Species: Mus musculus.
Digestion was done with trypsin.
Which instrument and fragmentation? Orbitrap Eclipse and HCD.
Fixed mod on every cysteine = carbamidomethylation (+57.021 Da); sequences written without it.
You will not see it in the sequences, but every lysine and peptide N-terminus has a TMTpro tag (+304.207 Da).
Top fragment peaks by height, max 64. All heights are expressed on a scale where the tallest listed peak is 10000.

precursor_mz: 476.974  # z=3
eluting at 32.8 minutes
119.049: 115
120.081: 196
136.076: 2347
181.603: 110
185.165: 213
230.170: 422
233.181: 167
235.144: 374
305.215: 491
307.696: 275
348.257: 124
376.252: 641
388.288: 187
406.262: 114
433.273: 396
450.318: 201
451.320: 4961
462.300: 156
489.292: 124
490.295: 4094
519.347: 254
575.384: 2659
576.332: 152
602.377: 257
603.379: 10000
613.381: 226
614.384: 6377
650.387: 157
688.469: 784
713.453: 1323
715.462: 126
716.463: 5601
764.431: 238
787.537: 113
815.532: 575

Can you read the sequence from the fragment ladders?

The 3+ precursor ion, m/z 476.974, has neutral mass 1427.900 Da.

y ladder, read from the C-terminal end, beginning with water plus a proton (19.018):
y1 451.320: +432.302 = K(+304.21)
y2 614.384: +163.064 = Y
y3 713.453: +99.069 = V
How far from the last y ion to MH+? 715.45 = unidentified residues

b ions, from the N-terminus, starting at a proton (1.007):
b1 376.252: +375.245 = A with the terminal +304.21
b2 433.273: +57.021 = G
b3 490.295: +57.022 = G
b4 603.379: +113.084 = L/I
b5 716.463: +113.084 = L/I
b6 815.532: +99.069 = V
Mass difference, last b ion to MH+ minus H2O: 595.36 = a gap that may be K(+304.21) + Y (this step gives no order)

AGGLLVYK, calculated mass 1427.900 Da, is the peptide that was matched. These steps cannot tell L from I.

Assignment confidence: 99%
Identified fragments:
- 451.320: y1
- 614.384: y2
- 307.696: y2^2
- 713.453: y3
- 376.252: b1
- 433.273: b2
- 490.295: b3
- 603.379: b4
- 716.463: b5
- 815.532: b6
- 348.257: a1
- 462.300: a3
- 575.384: a4
- 688.469: a5
- 787.537: a6
- 136.076: Imm-Y
- 305.215: tag ion